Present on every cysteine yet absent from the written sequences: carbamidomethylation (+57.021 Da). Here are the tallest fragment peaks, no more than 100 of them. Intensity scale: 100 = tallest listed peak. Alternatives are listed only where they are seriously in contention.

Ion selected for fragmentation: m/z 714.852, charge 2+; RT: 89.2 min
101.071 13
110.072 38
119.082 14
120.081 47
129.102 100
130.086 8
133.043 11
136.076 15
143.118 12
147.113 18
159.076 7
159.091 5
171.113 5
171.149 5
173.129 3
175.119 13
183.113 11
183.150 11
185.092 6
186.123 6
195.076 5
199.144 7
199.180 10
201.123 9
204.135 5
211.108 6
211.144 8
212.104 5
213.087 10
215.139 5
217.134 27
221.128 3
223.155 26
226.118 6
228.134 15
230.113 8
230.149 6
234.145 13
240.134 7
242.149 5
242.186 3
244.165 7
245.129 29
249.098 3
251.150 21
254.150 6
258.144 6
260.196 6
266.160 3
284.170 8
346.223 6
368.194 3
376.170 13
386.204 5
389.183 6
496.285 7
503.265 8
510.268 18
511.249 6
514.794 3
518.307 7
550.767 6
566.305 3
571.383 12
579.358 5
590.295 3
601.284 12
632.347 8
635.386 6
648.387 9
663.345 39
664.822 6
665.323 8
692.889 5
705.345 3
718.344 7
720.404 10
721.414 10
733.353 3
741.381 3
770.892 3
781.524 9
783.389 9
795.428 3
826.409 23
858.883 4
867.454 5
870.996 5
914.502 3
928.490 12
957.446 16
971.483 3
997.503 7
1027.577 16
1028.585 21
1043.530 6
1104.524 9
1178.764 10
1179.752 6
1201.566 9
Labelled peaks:
y1 +K 147.113
y5 663.345
y6 +Y 826.409
y7 +M 957.446
y8 +F 1104.524
y9 +P 1201.566
y9++ 601.284
b2 +IN 228.134
y1-H2O 129.102
y1-NH3 130.086
y2-NH3 258.144
y3-NH3 386.204
b2-NH3 211.108
PFM internal 376.170
PYQ internal 389.183
imm. Q 101.071
imm. F 120.081
imm. Y 136.076
Ranked matches:
#1 INPFMYPYQQK	0.99
Molecular formula: C68H97N15O17S
Share of listed intensity explained: 34%
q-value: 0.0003
Observed mass: 1427.689 Da
Residues the ladder does not order: I1-N2, P7-Q10

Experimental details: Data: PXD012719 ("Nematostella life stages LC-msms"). This one is from Nematostella vectensis. Digestion was done with trypsin. How were the spectra acquired? On Q Exactive, using HCD.